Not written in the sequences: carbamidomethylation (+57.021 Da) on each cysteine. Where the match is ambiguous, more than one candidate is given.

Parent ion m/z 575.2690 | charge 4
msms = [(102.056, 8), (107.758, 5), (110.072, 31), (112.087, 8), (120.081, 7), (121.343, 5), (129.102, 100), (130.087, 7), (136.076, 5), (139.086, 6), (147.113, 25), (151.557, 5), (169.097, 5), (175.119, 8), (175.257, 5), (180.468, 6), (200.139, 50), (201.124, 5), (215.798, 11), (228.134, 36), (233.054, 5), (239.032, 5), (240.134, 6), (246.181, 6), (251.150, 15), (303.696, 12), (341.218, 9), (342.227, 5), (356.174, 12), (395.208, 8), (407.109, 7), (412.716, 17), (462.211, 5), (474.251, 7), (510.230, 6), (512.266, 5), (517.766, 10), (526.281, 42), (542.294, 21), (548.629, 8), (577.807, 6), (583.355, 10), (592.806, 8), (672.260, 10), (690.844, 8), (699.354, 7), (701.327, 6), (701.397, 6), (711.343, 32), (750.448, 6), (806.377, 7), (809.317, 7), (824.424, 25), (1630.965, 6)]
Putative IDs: none found
Observed mass: 2297.047 Da

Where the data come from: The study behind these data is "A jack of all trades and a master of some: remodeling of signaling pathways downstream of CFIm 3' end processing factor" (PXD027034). organism=Homo sapiens. The sample: material: cultured cells (cell line). The mass spectrometer was Q Exactive HF.